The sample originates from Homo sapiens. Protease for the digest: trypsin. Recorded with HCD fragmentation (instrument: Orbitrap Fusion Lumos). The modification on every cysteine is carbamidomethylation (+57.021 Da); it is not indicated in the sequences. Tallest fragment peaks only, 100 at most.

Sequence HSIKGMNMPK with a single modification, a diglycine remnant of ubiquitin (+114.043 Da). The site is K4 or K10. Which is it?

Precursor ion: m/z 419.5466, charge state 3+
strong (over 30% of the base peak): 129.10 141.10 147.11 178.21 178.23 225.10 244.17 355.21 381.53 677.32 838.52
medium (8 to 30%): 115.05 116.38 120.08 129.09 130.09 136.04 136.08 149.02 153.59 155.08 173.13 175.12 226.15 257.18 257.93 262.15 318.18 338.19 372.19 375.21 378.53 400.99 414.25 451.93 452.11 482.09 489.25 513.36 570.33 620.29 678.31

Supporting ion data: y1 at 147.11, y2 at 244.17 and y6 at 677.32. Fit: K4, not K10. Modified at K4: HSIK[GG]GMNMPK.

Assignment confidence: 99%
Fragment annotation: 147.11 is y1; 244.17 is y2; 375.21 is y3; 489.25 is y4; 620.29 is y5; 677.32 is y6; 225.10 is b2; 338.19 is b3; 129.10 is y1-H2O; 130.09 is y1-NH3; 226.15 is y2-H2O